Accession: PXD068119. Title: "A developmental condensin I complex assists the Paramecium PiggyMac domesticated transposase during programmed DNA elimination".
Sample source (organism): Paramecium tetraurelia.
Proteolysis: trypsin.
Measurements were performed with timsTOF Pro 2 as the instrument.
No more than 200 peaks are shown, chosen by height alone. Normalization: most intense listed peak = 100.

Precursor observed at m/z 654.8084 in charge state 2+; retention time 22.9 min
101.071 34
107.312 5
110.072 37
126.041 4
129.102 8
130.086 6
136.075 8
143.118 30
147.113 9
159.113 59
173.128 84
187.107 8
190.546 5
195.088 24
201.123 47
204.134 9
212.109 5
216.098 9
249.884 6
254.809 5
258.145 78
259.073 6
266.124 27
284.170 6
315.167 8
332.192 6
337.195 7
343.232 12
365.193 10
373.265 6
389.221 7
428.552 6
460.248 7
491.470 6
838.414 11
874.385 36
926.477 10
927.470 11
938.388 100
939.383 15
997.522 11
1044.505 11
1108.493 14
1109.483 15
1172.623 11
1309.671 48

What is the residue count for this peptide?
The peptide is 12 residues long.

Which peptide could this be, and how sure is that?
SLGISQEM(ox)DQGK
Chance of being right: 99%

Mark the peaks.
938.388 y8, 173.128 a2, 258.145 b3, 201.123 b2, 874.385 y8-CH4SO, 101.071 immonium Q, 939.383 y8+i, 1108.493 y10, 147.113 y1, 204.134 y2, 216.098 internal SQ, 187.107 y2-NH3, 315.167 y3-NH3, 129.102 y1-H2O, 130.086 y1-NH3, 332.192 y3
Likely co-fragmented peptide: HGAVSVALDANGAK, charge 2, m/z 655.35; its peaks: 195.088 b2, 266.124 b3, 365.193 b4, 460.248 y5, 1172.623 y13